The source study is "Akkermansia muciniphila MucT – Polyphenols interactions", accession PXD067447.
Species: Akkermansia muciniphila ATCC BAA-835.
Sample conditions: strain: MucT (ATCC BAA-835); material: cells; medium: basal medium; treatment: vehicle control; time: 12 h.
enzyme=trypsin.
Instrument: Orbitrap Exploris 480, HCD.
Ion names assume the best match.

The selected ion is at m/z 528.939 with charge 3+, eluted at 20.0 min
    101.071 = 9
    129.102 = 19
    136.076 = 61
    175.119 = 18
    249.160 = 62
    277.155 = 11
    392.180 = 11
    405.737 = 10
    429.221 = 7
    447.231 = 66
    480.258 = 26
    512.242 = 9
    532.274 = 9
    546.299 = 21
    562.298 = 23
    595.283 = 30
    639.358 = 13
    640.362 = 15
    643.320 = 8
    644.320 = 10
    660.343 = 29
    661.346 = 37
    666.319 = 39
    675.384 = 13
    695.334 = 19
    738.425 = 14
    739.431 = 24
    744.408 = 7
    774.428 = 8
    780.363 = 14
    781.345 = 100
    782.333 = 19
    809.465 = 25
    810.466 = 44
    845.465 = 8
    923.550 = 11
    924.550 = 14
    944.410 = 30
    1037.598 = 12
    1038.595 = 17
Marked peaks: 532.274 y4; 695.334 y5; 562.298 b4; 675.384 b5; 129.102 y1-H2O; 744.408 b6-H2O; 101.071 imm(Q); 136.076 imm(Y)
Call: YREILSQYEQQK
Conf.: 90%
Formula: C70H109N19O23
Theoretical neutral mass: 1583.7944 Da
Share of listed intensity explained: 17%
Bonds covered: 4 of 11
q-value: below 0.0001
Protein: Tetratricopeptide TPR_2 repeat protein (Amuc_1240, B2URI0)
Residues: 278-289
Neutral mass: 1583.795 Da
Order not fixed by the main ion series: Y1-I4, S6-Q7, E9-K12
Another precursor seems to contribute: ANSRPIVALNVGSQR (3+), giving 175.119 y1; 429.221 b4; 447.231 y4; 546.299 y5; 639.358 b6; 660.343 y6; 738.425 b7; 809.465 b8